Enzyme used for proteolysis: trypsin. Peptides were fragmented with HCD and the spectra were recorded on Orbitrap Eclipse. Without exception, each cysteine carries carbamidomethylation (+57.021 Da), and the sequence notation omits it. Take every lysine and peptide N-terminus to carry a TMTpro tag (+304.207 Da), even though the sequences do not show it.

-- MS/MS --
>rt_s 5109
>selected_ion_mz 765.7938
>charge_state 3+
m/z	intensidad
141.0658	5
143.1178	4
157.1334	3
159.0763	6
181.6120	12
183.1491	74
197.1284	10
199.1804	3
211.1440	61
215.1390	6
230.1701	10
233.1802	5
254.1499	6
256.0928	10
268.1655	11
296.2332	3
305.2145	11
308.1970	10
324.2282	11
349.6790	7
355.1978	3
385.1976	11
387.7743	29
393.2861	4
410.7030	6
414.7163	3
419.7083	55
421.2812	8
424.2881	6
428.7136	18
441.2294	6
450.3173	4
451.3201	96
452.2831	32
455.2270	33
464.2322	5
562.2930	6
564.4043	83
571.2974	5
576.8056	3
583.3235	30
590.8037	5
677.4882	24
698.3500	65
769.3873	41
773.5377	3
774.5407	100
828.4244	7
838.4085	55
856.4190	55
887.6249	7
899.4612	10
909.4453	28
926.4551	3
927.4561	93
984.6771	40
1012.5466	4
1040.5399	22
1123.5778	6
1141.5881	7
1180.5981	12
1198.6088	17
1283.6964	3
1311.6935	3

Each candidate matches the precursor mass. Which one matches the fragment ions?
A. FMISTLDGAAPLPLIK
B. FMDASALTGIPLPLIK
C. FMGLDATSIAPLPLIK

Final answer: B, FMDASALTGIPLPLIK.

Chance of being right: 99%
Fragment matches: int AS-H2O at 141.07; int AS at 159.08; int IP-CO at 183.15; int LT-H2O at 197.13; int IP at 211.14; int LT at 215.14; int GIP at 268.17; intact tag at 305.21; int PLP at 308.20; int IPL at 324.23; y(4)++ at 387.77; int IPLP at 421.28; a(1)+ at 424.29; y(1)+ at 451.32; b(1)+ at 452.28; y(2)+ at 564.40; b(2)+ at 583.32; y(3)+ at 677.49; b(3)+ at 698.35; b(4)+ at 769.39; y(4)+ at 774.54; a(5)+ at 828.42; b(5)-H2O+ at 838.41; b(5)+ at 856.42; y(5)+ at 887.62; a(6)+ at 899.46; b(6)-H2O+ at 909.45; b(6)+ at 927.46; y(6)+ at 984.68; a(7)+ at 1012.55; b(7)+ at 1040.54; b(8)-H2O+ at 1123.58; b(8)+ at 1141.59; b(9)-H2O+ at 1180.60; b(9)+ at 1198.61; a(10)+ at 1283.70; b(10)+ at 1311.69